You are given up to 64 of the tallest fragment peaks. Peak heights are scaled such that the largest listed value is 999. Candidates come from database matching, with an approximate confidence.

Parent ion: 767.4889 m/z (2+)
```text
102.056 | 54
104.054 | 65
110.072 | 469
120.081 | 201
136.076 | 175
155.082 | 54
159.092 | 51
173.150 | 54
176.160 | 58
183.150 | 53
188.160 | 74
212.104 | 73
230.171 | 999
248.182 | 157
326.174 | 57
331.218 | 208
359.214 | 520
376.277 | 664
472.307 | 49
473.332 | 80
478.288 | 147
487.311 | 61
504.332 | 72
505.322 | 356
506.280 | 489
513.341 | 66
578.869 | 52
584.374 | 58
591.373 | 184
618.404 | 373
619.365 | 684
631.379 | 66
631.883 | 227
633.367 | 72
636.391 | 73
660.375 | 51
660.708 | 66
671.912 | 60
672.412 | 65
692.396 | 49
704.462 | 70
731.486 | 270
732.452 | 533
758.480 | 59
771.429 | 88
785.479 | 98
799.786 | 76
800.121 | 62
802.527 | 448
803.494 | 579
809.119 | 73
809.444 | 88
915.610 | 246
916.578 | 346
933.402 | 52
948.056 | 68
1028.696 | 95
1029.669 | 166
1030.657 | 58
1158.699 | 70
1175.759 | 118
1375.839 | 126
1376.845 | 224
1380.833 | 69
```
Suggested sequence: [TMT6plex]-EFLIALLEK[TMT6plex]
How sure: 99%
Error: +3.2 ppm
Explained intensity: 70%
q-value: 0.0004
Protein's organism: Homo sapiens
Neutral mass: 1532.963 Da
Residues the ladder does not order: none
Peak assignments:
imm. E: 102.056
imm. F: 120.081
whole tag: 230.171
a1: 331.218
b1: 359.214
y1: 376.277
a2: 478.288
y2-H2O: 487.311
y2: 505.322
b2: 506.280
a3: 591.373
y3: 618.404
b3: 619.365
a4: 704.462
y4: 731.486
b4: 732.452
p-H2O(2+): 758.480
b5-H2O: 785.479
y5: 802.527
b5: 803.494
y6: 915.610
b6: 916.578
y7: 1028.696
b7: 1029.669
b8: 1158.699
y8: 1175.759

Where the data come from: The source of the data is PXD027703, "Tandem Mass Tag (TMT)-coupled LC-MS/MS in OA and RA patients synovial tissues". Sample: Homo sapiens. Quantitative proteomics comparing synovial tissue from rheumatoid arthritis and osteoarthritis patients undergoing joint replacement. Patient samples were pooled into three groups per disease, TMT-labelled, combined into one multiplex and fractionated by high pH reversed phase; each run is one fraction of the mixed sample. Conditions of this sample: run type: fraction series; material: synovial tissue; mixed groups: rheumatoid arthritis pools and osteoarthritis pools; extract: high pH reversed-phase peptide fraction. Cleavage enzyme: trypsin. MS/MS on Q Exactive, fragmentation by HCD.